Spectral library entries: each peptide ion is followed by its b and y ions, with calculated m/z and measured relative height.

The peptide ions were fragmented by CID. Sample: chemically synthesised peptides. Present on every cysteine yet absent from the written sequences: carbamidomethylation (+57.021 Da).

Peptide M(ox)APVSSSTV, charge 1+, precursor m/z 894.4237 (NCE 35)
777.345: 33 b8
747.388: 1 y8
676.351: 100 y7
676.297: 100 b7
589.265: 6 b6
579.298: 1 y6
502.233: 9 b5
480.230: 5 y5
415.201: 18 b4
393.198: 1 y4
316.133: 2 b3
306.166: 1 y3

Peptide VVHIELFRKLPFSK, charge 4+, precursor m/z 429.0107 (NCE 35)
1135.699: 1 y9
1122.678: 1 b9
994.583: 1 b8
875.546: 1 y7
838.482: 1 b7
807.480: 1 y13^2
783.961: 1 b13^2
757.946: 1 y12^2
740.445: 1 b12^2
719.445: 1 y6
691.414: 1 b6
689.416: 3 y11^2
632.874: 3 y10^2
618.385: 2 b10^2
591.350: 1 y5
578.330: 2 b5
568.353: 2 y9^2
561.843: 2 b9^2
538.656: 22 y13^3
522.977: 1 b13^3
511.811: 1 y8^2
505.633: 100 y12^3
497.795: 1 b8^2
493.966: 1 b12^3
478.266: 3 y4
449.287: 1 b4
444.943: 1 b11^3
438.277: 1 y7^2
422.252: 1 y10^3
419.745: 1 b7^2
412.592: 1 b10^3
381.213: 1 y3
341.543: 1 y8^3
336.203: 2 b3
332.199: 1 b8^3
296.179: 1 y5^2
292.520: 1 y7^3
289.668: 1 b5^2
239.637: 3 y4^2
234.145: 1 y2
225.147: 1 b4^2
199.144: 3 b2
191.110: 1 y3^2
168.605: 1 b3^2
147.113: 1 y1

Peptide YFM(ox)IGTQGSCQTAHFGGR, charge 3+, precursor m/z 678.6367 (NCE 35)
1463.644: 1 y14
1461.614: 1 b13
1289.529: 1 b11
1177.517: 2 y11
1161.470: 1 b10
1120.495: 1 y10
1033.463: 1 y9
1001.440: 1 b9
935.920: 1 y17^2
930.396: 2 b17^2
914.408: 2 b8
873.433: 2 y8
873.374: 2 b15^2
862.386: 76 y16^2
857.386: 3 b7
799.840: 1 b14^2
788.868: 66 y15^2
745.374: 2 y7
732.326: 100 y14^2
729.328: 2 b6
703.815: 26 y13^2
653.291: 7 y12^2
644.326: 8 y6
628.280: 7 b5
589.262: 25 y11^2
573.289: 5 y5
571.258: 11 b4
560.751: 3 y10^2
517.235: 4 y9^2
458.174: 27 b3
437.220: 2 y8^2
436.230: 4 y4
373.191: 1 y7^2
322.667: 1 y6^2
311.139: 6 b2
289.162: 2 y3
287.148: 1 y5^2
232.140: 1 y2

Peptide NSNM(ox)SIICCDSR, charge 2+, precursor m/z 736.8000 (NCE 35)
1298.481: 2 b11
1271.518: 3 y10
1211.449: 9 b10
1157.475: 13 y9
1096.422: 2 b9
1010.439: 31 y8
936.391: 4 b8
923.407: 14 y7
810.323: 100 y6
776.361: 17 b7
697.239: 90 y5
679.779: 13 y11^2
663.277: 18 b6
636.263: 24 y10^2
579.241: 3 y9^2
550.193: 4 b5
537.209: 20 y4
505.723: 1 y8^2
463.161: 12 b4
462.207: 1 y7^2
405.665: 1 y6^2
377.178: 5 y3
316.125: 2 b3
262.151: 10 y2

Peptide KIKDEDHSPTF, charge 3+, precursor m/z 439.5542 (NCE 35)
953.469: 1 b8
947.374: 1 y8
866.437: 1 b7
832.347: 1 y7
729.378: 1 b6
703.305: 1 y6
614.351: 1 b5
594.780: 4 y10^2
588.278: 1 y5
576.288: 100 b10^2
538.238: 1 y9^2
485.308: 1 b4
477.238: 6 b8^2
474.191: 1 y8^2
451.219: 1 y4
433.722: 1 b7^2
416.677: 1 y7^2
365.193: 1 b6^2
364.187: 6 y3
352.156: 1 y6^2
307.679: 1 b5^2
267.134: 2 y2
243.158: 1 b4^2
242.186: 1 b2
166.086: 22 y1